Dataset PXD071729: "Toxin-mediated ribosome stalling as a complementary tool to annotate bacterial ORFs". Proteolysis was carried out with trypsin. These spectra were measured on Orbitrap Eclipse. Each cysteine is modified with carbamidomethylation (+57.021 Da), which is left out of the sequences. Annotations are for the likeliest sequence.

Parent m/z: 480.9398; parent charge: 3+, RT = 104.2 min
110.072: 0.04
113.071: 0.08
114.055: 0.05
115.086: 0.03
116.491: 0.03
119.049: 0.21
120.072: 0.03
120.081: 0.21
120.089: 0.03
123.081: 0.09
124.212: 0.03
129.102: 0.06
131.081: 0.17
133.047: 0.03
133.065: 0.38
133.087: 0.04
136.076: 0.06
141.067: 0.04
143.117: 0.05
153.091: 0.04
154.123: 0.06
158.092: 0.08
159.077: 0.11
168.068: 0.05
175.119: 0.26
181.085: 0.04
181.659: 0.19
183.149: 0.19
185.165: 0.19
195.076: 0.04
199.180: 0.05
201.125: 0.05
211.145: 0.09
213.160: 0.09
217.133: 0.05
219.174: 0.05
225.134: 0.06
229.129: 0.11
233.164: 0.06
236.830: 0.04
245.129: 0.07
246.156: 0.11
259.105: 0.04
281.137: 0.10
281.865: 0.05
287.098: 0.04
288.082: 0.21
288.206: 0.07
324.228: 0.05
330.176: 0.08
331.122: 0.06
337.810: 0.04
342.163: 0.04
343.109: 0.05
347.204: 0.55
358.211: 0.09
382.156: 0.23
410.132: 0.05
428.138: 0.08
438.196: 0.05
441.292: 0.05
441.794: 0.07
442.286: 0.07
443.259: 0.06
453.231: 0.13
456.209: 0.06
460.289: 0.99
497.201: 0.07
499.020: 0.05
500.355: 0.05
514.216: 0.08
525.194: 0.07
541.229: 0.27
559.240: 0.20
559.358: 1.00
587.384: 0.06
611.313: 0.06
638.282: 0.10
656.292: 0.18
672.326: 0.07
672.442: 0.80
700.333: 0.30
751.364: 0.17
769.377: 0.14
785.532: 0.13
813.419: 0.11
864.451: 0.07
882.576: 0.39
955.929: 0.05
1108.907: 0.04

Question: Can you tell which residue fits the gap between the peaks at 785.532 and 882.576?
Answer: The two peaks differ by 97.044; this matches proline (P), residue mass 97.053.

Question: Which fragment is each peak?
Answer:
mz,ion
175.119,y1
246.156,y2
347.204,y3
460.289,y4
559.358,y5
672.442,y6
785.532,y7
882.576,y8
441.794,y8++
159.077,b2
331.122,b4
559.240,b6
656.292,b7
769.377,b8
158.092,y1-NH3
229.129,y2-NH3
330.176,y3-NH3
443.259,y4-NH3
141.067,b2-H2O
428.138,b5-H2O
541.229,b6-H2O
638.282,b7-H2O
751.364,b8-H2O
864.451,b9-H2O
131.081,a2
183.149,internal LP-CO
185.165,internal LV-CO
211.145,internal LP
213.160,internal LV
288.082,internal GDD
324.228,internal LPI

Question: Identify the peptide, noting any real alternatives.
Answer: {"GTGDDLPILVLTAR": "99%"}

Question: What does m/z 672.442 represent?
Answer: m/z 672.442 is assigned as y6, that is, the last 6 residues (LVLTAR), charge 1+.

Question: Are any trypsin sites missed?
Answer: No missed sites.